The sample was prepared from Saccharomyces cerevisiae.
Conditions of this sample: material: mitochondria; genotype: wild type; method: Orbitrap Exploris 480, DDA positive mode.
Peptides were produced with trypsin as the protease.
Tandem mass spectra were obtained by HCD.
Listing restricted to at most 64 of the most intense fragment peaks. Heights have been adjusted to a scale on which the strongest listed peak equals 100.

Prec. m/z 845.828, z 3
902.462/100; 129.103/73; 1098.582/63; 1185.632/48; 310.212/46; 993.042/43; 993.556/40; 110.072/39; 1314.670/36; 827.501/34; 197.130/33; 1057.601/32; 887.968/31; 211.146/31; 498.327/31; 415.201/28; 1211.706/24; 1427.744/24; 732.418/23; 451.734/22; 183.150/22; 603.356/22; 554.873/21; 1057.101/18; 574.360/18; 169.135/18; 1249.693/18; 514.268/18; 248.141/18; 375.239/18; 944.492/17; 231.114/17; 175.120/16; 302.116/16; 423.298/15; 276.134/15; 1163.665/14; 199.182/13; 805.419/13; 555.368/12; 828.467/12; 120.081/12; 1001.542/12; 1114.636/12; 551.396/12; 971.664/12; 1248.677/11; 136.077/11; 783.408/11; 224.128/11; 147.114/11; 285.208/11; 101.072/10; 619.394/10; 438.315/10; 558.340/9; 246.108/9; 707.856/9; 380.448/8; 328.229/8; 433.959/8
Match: LPVIKPLPLHLESPVPSDIDISR (99%)
Modified residues: none | Molecular formula: C117H195N29O33 | Theoretical neutral mass: 2534.4472 Da | Intensity explained: 57% | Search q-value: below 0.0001 | Protein match: C-1-tetrahydrofolate synthase, mitochondrial (MIS1, P09440) | Protein positions: 330-352 | Species: Saccharomyces cerevisiae | Order taken from the database: P6-L7, P8-L9, S17-D18, I19-D20, I21-S22
Fragment annotation:
902.462/100 y8; 129.103/73 ?; 1098.582/63 y10; 1185.632/48 y11; 310.212/46 b3; 993.042/43 y18++; 993.556/40 ?; 110.072/39 imm H; 1314.670/36 y12; 827.501/34 ?; 197.130/33 int(PV); 1057.601/32 y19++ iso1; 887.968/31 y16++; 211.146/31 b2; 498.327/31 ?; 415.201/28 ?; 1211.706/24 y22++; 1427.744/24 y13; 732.418/23 ?; 451.734/22 y8++; 183.150/22 a2; 603.356/22 y5; 554.873/21 b10++; 1057.101/18 y19++; 574.360/18 ?; 169.135/18 int(PV-CO); 1249.693/18 ?; 514.268/18 ?; 248.141/18 ?; 375.239/18 y3; 944.492/17 ?; 231.114/17 ?; 175.120/16 y1; 302.116/16 ?; 423.298/15 b4; 276.134/15 ?; 1163.665/14 ?; 199.182/13 ?; 805.419/13 y7; 555.368/12 ?; 828.467/12 ?; 120.081/12 ?; 1001.542/12 y9; 1114.636/12 ?; 551.396/12 b5; 971.664/12 b9; 1248.677/11 ?; 136.077/11 ?; 783.408/11 ?; 224.128/11 ?; 147.114/11 ?; 285.208/11 ?; 101.072/10 ?; 619.394/10 ?; 438.315/10 ?; 558.340/9 int(PLPLH); 246.108/9 ?; 707.856/9 ?; 380.448/8 ?; 328.229/8 ?; 433.959/8 ?